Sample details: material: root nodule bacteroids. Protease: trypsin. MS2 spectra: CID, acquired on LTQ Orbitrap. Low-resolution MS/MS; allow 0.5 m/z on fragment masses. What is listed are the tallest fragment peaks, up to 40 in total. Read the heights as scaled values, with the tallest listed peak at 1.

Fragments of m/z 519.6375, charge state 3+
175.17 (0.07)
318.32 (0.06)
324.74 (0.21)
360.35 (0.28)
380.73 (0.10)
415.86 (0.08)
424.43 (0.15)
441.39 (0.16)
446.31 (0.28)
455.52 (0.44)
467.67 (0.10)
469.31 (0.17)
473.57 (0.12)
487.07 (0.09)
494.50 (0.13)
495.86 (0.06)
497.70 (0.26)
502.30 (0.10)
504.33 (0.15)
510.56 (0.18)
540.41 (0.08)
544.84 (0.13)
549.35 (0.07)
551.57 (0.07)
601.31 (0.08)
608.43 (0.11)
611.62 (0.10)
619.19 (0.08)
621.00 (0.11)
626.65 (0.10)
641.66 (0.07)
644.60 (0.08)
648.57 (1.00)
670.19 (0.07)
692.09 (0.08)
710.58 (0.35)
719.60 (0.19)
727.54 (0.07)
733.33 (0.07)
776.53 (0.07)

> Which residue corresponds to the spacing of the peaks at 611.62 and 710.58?
Here the gap is 98.96, a match for valine (V) with its residue mass of 99.07.

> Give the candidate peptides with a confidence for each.
GGLKIAAVKAPGFGDR (0.99)

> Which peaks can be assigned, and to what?
175.17 [y_1] | 360.35 [y_7^2] | 424.43 [y_8^2] | 455.52 [b_10^2] | 469.31 [b_5] | 494.50 [y_4] | 540.41 [b_6] | 544.84 [y_11^2] | 551.57 [y_5] | 611.62 [b_7] | 648.57 [y_6] | 692.09 [b_15^2] | 710.58 [b_8] | 719.60 [y_7]

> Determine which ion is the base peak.
The peak at m/z 648.57 is the ion y_6, which here means the last 6 residues (PGFGDR), charge 1+.

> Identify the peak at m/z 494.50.
Identity of m/z 494.50: y_4 - the last 4 residues (FGDR), charge 1+.

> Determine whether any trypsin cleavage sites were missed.
2, after K4 and K9.